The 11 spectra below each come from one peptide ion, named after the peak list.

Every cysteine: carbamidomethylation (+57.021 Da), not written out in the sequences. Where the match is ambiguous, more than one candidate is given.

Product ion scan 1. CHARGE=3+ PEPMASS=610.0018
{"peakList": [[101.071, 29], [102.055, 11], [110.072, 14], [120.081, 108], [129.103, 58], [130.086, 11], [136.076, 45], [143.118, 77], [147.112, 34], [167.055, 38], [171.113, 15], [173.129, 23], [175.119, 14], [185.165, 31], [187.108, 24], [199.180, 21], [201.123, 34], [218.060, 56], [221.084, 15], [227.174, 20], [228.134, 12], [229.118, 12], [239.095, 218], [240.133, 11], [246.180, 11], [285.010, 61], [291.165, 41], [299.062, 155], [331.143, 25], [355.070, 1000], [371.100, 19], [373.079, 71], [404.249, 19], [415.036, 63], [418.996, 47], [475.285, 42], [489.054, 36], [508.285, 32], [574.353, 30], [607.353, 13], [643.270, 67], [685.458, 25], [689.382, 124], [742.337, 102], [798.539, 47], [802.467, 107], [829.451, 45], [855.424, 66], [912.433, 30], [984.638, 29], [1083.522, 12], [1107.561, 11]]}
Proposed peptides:
1. GLPPEGFDVLLDVALSGK via the M+1 peak	99%
Intensity explained: 24%
Fragment assignments: y7 = 689.382 | imm(F) = 120.081 | y8 = 802.467 | a2 = 143.118 | int PPEGFD = 643.270 | y1-H2O = 129.103 | y5 = 475.285 | y3 = 291.165 | y1 = 147.112 | y6 = 574.353 | b9 = 912.433 | y2-NH3 = 187.108 | y4 = 404.249 | b2 = 171.113 | imm(E) = 102.055 | y1-NH3 = 130.086

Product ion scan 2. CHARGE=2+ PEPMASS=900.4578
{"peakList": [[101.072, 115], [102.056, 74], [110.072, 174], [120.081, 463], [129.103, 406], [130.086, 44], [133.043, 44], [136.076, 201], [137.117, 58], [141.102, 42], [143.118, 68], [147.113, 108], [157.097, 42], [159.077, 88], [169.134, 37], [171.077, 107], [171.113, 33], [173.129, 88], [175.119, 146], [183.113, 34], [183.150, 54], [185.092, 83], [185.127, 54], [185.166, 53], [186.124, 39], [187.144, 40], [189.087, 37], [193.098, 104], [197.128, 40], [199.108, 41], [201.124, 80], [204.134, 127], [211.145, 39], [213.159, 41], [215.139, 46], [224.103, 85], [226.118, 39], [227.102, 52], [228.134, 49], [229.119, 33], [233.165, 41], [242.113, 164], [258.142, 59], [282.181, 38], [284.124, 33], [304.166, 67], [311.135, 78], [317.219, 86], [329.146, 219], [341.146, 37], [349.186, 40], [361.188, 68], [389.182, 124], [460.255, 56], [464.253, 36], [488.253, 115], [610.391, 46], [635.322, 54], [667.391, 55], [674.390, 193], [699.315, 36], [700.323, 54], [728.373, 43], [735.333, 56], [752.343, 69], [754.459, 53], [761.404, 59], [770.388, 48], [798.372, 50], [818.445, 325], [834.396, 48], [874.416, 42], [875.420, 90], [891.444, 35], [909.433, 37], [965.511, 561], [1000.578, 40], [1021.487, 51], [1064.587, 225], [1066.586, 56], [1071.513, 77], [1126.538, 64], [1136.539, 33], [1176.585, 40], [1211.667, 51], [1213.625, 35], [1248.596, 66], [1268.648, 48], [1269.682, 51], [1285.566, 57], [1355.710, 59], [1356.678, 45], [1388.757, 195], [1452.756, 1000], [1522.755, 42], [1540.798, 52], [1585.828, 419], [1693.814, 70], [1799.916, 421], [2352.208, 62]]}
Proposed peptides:
1. ASTSPSGFVFGSPLM[+15.9949]LGK via the M+1 peak	99%
Intensity explained: 56%
Fragment assignments: y14 = 1452.756 | y9 = 965.511 | imm(F) = 120.081 | y1-H2O = 129.103 | y8 = 818.445 | y10 = 1064.587 | b4-H2O = 329.146 | y14-CH4SO = 1388.757 | y6 = 674.390 | b3-H2O = 242.113 | y2 = 204.134 | int PSGF = 389.182 | int PSGFV = 488.253 | y1 = 147.113 | int ST-H2O = 171.077 | b2 = 159.077 | y3 = 317.219 | int SP = 185.092 | int LG-CO = 143.118 | int GFV = 304.166 | y13 = 1355.710 | y15-H2O(2+) = 761.404 | b8 = 735.333 | int PL-CO = 183.150 | int PSGFVF = 635.322 | y11 = 1211.667 | b9 = 834.396 | y15(2+) = 770.388 | y6-CH4SO = 610.391 | y1-NH3 = 130.086 | int SP-CO = 157.097 | y15-NH3 = 1522.755 | y10-CH4SO = 1000.578 | int PL = 211.145 | y2-H2O = 186.124 | int ST = 189.087 | y4 = 464.253 | prec-NH3(2+) = 891.444 | int LG = 171.113

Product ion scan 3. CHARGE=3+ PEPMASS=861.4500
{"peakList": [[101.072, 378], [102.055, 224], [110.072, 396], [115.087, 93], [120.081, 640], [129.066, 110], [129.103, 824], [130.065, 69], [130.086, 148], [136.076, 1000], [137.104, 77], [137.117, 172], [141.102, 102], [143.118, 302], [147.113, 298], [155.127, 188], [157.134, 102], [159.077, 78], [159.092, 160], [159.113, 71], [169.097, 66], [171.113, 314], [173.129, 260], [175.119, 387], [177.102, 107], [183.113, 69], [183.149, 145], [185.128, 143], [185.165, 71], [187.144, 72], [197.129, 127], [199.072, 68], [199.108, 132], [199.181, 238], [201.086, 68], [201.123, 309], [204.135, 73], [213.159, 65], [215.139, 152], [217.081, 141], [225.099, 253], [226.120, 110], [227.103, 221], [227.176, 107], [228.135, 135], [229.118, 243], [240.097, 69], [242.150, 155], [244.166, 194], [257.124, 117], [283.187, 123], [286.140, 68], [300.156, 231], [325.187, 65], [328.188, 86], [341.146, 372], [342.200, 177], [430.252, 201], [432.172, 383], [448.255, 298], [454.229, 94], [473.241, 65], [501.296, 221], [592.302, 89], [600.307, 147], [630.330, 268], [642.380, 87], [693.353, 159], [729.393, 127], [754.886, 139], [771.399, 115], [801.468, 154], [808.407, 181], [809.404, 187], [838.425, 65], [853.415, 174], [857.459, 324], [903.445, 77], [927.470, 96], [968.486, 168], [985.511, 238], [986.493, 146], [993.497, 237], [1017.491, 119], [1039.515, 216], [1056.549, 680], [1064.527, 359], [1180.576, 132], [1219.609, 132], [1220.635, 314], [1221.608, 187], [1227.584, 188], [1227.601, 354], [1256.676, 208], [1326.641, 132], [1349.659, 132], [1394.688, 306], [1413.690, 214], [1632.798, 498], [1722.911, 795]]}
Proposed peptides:
1. R[+10.0083]K[+8.0142]LEDTSSEYVSLAQQVEAFQK[+8.0142]	99%
Intensity explained: 34%
Fragment assignments: imm(Y) = 136.076 | y9 = 1056.549 | imm(F) = 120.081 | imm(Q) = 101.072 | b9 = 1064.527 | b10 = 1227.601 | y7 = 857.459 | y5 = 630.330 | y8 = 985.511 | int VEA = 300.156 | imm(E) = 102.055 | y4 = 501.296 | y9-NH3 = 1039.515 | b12 = 1413.690 | y11 = 1256.676 | y3 = 430.252 | y1 = 155.127 | y1-H2O = 137.117 | y8-NH3 = 968.486 | b13-H2O(2+) = 754.886 | b11 = 1326.641 | y6 = 729.393 | y2 = 283.187 | b16(2+) = 927.470 | b5-H2O = 642.380

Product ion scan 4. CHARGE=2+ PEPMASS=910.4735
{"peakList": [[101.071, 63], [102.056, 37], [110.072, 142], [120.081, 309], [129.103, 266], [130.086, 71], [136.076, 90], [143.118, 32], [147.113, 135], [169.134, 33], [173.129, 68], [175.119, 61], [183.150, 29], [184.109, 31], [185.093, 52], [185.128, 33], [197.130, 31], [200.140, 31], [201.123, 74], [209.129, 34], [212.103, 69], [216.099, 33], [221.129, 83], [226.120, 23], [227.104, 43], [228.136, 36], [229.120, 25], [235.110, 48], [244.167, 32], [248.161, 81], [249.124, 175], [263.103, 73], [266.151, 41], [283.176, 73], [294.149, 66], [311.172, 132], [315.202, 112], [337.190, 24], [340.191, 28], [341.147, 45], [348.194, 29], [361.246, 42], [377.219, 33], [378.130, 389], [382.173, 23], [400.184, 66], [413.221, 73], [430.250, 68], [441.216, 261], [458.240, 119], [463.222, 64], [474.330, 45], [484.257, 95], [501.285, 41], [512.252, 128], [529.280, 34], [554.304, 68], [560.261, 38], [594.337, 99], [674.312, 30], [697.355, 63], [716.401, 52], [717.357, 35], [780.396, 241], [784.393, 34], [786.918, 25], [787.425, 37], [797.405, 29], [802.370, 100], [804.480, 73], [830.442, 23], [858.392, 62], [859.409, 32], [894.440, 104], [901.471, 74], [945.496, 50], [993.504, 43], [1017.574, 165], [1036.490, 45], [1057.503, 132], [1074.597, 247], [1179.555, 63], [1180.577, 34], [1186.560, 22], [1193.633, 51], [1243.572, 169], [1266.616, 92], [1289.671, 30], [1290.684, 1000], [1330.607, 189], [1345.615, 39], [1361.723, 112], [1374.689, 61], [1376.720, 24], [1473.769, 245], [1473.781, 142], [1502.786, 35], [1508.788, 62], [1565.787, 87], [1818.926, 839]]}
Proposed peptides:
1. GSTAKDNQPSIMDILTK via the M+1 peak	90%
Intensity explained: 25%
Fragment assignments: prec = 1818.926 | y1-H2O = 129.103 | b9-H2O(2+) = 441.216 | y9 = 1017.574 | y1 = 147.113 | b8 = 802.370 | y2 = 248.161 | prec-NH3(2+) = 901.471 | y1-NH3 = 130.086 | imm(Q) = 101.071 | y12 = 1374.689 | y4 = 474.330 | y3 = 361.246 | b13 = 1345.615 | b6 = 560.261 | y14(2+) = 787.425 | y13 = 1502.786 | b7 = 674.312

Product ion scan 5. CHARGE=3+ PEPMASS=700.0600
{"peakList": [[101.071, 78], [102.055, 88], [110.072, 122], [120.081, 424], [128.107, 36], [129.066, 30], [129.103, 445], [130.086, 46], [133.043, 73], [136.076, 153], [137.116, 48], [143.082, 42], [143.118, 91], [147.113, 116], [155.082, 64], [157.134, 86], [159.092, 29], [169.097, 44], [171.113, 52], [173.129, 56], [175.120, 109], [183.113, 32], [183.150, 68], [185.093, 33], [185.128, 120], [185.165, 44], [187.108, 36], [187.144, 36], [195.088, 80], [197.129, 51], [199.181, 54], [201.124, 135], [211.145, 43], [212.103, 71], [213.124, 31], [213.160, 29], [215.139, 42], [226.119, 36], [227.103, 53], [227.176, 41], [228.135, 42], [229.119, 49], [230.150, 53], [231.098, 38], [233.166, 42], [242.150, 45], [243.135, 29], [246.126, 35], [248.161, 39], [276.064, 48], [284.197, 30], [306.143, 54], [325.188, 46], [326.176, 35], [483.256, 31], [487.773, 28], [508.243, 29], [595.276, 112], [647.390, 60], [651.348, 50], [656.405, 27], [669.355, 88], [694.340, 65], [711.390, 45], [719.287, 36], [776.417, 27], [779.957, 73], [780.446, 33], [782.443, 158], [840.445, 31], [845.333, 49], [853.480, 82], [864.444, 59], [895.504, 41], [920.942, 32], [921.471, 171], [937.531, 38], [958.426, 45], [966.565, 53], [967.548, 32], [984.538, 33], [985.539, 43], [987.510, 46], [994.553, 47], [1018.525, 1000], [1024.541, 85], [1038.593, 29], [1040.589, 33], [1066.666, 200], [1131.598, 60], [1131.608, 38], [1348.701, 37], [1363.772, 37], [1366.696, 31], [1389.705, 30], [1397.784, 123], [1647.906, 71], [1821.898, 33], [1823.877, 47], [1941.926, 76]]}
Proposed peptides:
1. LAPGLSQSVILPGGLVSMETK via the M+1 peak	99%
Intensity explained: 39%
Fragment assignments: y10 = 1018.525 | y1-H2O = 129.103 | y9 = 921.471 | b2 = 185.128 | y1 = 147.113 | y5 = 595.276 | imm(E) = 102.055 | a2 = 157.134 | b9 = 853.480 | imm(Q) = 101.071 | int PGG = 212.103 | y6 = 694.340 | y8 = 864.444 | y2-H2O = 230.150 | b10 = 966.565 | int LPGG = 325.188 | y1-NH3 = 130.086 | int GGL = 228.135 | y2 = 248.161 | y11 = 1131.608 | int APG = 226.119 | int PGLSQ = 483.256 | y4 = 508.243

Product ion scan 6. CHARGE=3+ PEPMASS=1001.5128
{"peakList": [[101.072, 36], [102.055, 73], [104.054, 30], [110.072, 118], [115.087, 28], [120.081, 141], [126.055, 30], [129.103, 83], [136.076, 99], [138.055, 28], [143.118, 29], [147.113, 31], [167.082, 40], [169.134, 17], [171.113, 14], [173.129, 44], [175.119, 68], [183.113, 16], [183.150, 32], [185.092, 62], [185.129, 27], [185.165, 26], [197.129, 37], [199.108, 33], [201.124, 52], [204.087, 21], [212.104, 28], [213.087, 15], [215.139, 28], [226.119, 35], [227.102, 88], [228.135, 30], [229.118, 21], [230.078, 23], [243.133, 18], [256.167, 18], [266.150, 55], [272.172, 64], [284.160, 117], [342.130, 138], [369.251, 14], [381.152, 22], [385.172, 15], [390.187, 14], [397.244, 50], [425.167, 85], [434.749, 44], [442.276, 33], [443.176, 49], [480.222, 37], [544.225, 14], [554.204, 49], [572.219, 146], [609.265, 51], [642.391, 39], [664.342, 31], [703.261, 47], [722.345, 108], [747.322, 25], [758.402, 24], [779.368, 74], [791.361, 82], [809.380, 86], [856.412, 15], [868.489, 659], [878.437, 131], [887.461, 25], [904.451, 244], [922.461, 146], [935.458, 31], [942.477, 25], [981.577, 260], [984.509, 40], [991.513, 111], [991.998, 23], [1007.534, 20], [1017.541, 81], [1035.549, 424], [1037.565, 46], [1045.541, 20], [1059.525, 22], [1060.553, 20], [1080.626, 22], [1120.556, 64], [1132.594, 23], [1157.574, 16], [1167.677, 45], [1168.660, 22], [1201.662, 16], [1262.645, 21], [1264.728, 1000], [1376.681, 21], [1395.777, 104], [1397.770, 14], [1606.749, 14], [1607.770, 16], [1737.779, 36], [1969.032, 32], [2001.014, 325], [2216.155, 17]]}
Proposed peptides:
1. ENHVELSLLPEDTEMPSVLPESLGLPR via the M+1 peak	99%
Intensity explained: 70%
Fragment assignments: y12 = 1264.728 | y8 = 868.489 | b9 = 1035.549 | y9 = 981.577 | b8-H2O = 904.451 | b8 = 922.461 | int PEDTE = 572.219 | int PED = 342.130 | imm(H) = 110.072 | int PSV = 284.160 | b6 = 722.345 | y13 = 1395.777 | int PE = 227.102 | b7 = 809.380 | b7-H2O = 791.361 | b9-H2O = 1017.541 | a1 = 102.055 | y1 = 175.119 | y2 = 272.172 | int PS = 185.092 | int PSV-H2O = 266.150 | int LS = 201.124 | b5 = 609.265 | int PSVL = 397.244 | int PEDT = 443.176 | int PEDTEM = 703.261 | y11 = 1167.677 | int LS-CO = 173.129 | y8(2+) = 434.749 | int PS-H2O = 167.082 | y6 = 642.391 | b4 = 480.222 | b15 = 1737.779 | int PE-CO = 199.108 | y4 = 442.276 | y17(2+) = 935.458 | imm(M) = 104.054 | int LG-CO = 143.118 | int EL-CO = 215.139 | b10 = 1132.594 | b3 = 381.152 | y10 = 1080.626 | b12 = 1376.681 | int VE = 229.118 | int EL = 243.133 | int LS-H2O = 183.113 | int LG = 171.113 | b14 = 1606.749

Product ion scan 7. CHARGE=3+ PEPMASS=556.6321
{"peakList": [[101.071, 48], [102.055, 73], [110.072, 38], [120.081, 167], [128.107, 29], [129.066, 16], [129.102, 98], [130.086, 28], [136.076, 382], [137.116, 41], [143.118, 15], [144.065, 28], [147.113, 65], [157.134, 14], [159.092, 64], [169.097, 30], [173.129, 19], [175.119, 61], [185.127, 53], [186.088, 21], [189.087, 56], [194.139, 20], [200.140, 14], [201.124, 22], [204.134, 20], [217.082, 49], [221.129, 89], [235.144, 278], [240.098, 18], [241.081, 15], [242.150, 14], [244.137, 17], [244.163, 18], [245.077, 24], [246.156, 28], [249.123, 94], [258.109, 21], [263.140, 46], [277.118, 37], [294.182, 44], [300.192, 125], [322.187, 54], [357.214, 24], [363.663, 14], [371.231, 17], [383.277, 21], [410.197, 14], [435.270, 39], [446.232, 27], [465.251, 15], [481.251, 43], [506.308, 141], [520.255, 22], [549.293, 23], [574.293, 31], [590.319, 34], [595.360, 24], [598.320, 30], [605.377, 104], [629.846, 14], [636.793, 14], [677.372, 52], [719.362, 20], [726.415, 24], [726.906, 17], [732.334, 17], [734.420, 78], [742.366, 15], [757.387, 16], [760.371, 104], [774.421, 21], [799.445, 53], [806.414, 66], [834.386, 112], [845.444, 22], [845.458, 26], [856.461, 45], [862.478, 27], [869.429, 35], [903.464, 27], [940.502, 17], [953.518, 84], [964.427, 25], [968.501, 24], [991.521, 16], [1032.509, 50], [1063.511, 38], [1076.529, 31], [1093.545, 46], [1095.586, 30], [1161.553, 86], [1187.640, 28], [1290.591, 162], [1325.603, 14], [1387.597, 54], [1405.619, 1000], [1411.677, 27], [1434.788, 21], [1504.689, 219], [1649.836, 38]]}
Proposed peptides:
1. DTGK[+8.0142]APVEQEVAIHR[+10.0083]	99%
Intensity explained: 19%
Fragment assignments: y4 = 506.308 | y5 = 605.377 | y6 = 734.420 | imm(E) = 102.055 | b8 = 806.414 | a2 = 189.087 | y2 = 322.187 | y1 = 185.127 | b7 = 677.372 | b2 = 217.082 | imm(Q) = 101.071 | b5 = 481.251 | y3 = 435.270 | b10 = 1063.511 | imm(H) = 110.072 | y10 = 1187.640 | y7 = 862.478 | y13(2+) = 726.415 | y7-NH3 = 845.444 | y13-NH3 = 1434.788 | y8 = 991.521 | y11(2+) = 629.846

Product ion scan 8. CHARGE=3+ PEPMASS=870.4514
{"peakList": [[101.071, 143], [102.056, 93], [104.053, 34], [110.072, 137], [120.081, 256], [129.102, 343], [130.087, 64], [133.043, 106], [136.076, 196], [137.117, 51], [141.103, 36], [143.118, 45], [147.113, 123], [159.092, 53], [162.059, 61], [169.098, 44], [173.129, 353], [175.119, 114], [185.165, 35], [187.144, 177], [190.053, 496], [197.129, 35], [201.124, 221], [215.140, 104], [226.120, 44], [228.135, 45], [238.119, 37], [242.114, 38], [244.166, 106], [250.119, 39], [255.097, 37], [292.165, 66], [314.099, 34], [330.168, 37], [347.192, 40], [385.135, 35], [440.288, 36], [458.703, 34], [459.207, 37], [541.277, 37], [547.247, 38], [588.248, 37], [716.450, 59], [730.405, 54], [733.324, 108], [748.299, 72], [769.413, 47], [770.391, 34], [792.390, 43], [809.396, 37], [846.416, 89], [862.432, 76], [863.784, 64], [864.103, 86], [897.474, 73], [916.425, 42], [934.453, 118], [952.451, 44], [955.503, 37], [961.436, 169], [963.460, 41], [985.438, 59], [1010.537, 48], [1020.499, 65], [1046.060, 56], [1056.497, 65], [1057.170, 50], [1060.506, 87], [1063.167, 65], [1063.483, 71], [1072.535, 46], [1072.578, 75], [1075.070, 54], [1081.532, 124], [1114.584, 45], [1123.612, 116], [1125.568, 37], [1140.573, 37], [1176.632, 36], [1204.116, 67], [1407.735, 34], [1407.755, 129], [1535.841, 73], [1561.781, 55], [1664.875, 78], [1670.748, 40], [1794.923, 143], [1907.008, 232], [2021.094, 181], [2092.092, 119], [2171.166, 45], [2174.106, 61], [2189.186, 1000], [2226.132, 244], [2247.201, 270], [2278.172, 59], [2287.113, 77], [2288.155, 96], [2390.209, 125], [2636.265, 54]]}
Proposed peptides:
1. SLEEELLEEKPWQLRGEVTGHK via the M+2 peak	90%
Intensity explained: 29%
Fragment assignments: a2 = 173.129 | y1-H2O = 129.102 | y16 = 1907.008 | b2 = 201.124 | imm(Q) = 101.071 | imm(H) = 110.072 | y12 = 1407.755 | y20-NH3 = 2390.209 | y1 = 147.113 | imm(E) = 102.056 | prec-NH3(3+) = 864.103 | y14 = 1664.875 | y15(2+) = 897.474 | y13 = 1535.841 | y20(2+) = 1204.116 | prec-H2O(3+) = 863.784 | y1-NH3 = 130.087 | y19 = 2278.172 | y18(2+) = 1075.070 | imm(W) = 159.092 | y17(2+) = 1010.537 | b5 = 588.248 | b19-NH3(2+) = 1125.568 | int EKPW = 541.277 | b3 = 330.168 | b4 = 459.207

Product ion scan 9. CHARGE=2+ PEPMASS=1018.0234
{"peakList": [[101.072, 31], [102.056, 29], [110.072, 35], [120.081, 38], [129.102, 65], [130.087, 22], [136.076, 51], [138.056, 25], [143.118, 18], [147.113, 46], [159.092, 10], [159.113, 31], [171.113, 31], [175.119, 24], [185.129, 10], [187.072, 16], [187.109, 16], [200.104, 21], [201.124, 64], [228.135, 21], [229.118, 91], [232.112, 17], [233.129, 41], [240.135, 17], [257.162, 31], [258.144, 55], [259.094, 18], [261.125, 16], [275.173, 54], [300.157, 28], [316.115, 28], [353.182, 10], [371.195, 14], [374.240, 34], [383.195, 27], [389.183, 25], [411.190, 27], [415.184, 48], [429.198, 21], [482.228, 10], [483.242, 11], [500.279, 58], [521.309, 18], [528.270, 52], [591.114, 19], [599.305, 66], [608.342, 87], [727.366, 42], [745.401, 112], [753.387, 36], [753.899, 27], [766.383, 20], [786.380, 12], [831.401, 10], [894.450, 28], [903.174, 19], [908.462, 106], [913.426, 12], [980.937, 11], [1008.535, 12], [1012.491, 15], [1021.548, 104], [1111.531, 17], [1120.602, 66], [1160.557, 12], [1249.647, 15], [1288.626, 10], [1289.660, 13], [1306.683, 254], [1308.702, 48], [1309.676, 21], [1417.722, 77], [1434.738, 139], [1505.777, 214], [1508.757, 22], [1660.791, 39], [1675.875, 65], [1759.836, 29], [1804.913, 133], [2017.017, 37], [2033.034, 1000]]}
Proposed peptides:
1. VEEGLAQGEVLYHSFVQK via the M+2 peak	99%
Intensity explained: 82%
Fragment assignments: prec = 2033.034 | y11 = 1306.683 | y13 = 1505.777 | y12 = 1434.738 | y16 = 1804.913 | y6 = 745.401 | y7 = 908.462 | y8 = 1021.548 | b2 = 229.118 | y5 = 608.342 | y12-NH3 = 1417.722 | b6 = 599.305 | y1-H2O = 129.102 | y15 = 1675.875 | a2 = 201.124 | y2-NH3 = 258.144 | y2 = 275.173 | b5 = 528.270 | imm(Y) = 136.076 | b4 = 415.184 | y1 = 147.113 | b7 = 727.366 | imm(F) = 120.081 | y13(2+) = 753.387 | imm(H) = 110.072 | y3 = 374.240 | y2-H2O = 257.162 | imm(Q) = 101.072 | int GL = 171.113 | imm(E) = 102.056 | y16-NH3(2+) = 894.450 | int EGL = 300.157 | int EEG = 316.115 | y1-NH3 = 130.087 | int AQ = 200.104 | int EEGL = 429.198 | int VQ = 228.135 | b8-H2O = 766.383 | int EE = 259.094 | int GL-CO = 143.118 | y4 = 521.309 | int EG = 187.072 | y10 = 1249.647 | b10 = 1012.491 | int EGLA = 371.195 | y11-NH3 = 1289.660 | b9 = 913.426 | int LA = 185.129

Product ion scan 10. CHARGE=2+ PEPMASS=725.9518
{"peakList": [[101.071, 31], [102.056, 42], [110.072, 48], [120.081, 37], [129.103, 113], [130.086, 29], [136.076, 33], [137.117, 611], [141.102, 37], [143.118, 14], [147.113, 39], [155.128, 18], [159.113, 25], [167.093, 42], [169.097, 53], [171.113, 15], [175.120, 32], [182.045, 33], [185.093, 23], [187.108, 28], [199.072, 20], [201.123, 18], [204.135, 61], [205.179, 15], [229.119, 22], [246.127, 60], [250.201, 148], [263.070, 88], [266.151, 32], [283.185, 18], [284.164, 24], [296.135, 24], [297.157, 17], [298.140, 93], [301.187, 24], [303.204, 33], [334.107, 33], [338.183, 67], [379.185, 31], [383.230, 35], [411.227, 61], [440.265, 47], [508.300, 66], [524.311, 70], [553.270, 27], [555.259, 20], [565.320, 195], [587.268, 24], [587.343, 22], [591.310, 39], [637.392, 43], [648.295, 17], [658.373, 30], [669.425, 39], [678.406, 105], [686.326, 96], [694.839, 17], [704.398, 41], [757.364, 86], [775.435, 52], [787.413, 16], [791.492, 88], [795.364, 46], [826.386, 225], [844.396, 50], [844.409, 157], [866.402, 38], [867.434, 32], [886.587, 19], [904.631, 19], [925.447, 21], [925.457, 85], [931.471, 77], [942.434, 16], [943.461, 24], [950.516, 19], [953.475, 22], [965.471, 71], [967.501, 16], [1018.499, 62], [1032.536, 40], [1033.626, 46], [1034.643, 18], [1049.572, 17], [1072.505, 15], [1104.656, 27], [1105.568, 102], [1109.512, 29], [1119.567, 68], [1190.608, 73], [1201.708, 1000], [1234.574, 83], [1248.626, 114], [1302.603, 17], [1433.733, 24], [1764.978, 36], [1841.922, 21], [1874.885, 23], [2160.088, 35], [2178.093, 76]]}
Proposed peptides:
1. LK[+8.0142]PAEILLGPQQK[+8.0142]	99%
Intensity explained: 43%
Fragment assignments: y11 = 1201.708 | y1-H2O = 137.117 | y5 = 565.320 | b2 = 250.201 | y6 = 678.406 | int PAE = 298.140 | y7 = 791.492 | int PAEIL = 524.311 | y4 = 508.300 | int PAEI = 411.227 | y9 = 1033.626 | int PAEILL = 637.392 | imm(E) = 102.056 | imm(Q) = 101.071 | y10 = 1104.656 | b8 = 886.587 | y2 = 283.185 | y1 = 155.128

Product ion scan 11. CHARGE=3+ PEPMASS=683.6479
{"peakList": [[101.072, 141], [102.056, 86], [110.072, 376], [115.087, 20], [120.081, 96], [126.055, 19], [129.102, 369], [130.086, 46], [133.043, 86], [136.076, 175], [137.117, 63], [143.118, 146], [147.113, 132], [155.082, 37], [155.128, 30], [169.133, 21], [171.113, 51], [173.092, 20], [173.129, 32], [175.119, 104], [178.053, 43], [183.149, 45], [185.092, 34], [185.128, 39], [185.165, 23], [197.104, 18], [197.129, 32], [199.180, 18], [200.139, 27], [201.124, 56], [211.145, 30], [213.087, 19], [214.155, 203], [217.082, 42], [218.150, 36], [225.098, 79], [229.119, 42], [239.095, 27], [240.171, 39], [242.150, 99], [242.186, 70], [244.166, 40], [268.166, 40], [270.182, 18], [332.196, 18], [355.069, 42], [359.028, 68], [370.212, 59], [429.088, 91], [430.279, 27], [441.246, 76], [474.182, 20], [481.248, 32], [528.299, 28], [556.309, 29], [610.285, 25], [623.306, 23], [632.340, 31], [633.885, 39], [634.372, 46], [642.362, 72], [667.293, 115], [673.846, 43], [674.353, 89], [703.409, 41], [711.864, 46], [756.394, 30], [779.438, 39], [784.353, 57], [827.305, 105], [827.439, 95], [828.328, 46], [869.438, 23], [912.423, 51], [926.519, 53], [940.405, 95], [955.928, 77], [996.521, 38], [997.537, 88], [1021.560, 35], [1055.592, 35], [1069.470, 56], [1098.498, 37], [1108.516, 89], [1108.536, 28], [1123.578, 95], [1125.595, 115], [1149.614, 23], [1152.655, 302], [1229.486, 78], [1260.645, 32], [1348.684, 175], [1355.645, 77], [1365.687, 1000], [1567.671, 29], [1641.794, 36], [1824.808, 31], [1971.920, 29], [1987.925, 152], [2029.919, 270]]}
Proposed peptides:
1. HSGAKPLQCEICGFQCR via the M+1 peak	99%
Intensity explained: 23%
Fragment assignments: imm(H) = 110.072 | imm(Q) = 101.072 | y5 = 667.293 | y1 = 175.119 | imm(F) = 120.081 | y7 = 940.405 | b10 = 1108.516 | b7-NH3 = 674.353 | imm(C(cam)) = 133.043 | imm(E) = 102.056 | b2 = 225.098 | y9 = 1229.486 | y16(2+) = 955.928 | y12(2+) = 784.353 | y8 = 1069.470 | y15(2+) = 912.423 | b5 = 481.248 | y12 = 1567.671 | y4 = 610.285 | a2 = 197.104

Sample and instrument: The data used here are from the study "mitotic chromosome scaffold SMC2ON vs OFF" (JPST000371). Sample species: Gallus gallus. The study compares the protein composition of mitotic chromosome scaffolds from chicken cells with the condensin subunit SMC2 switched on or off. It uses SILAC labelling so that both conditions are mixed and quantified within the same runs. Protease used: trypsin. Mass spectrometer used: LTQ Orbitrap Velos.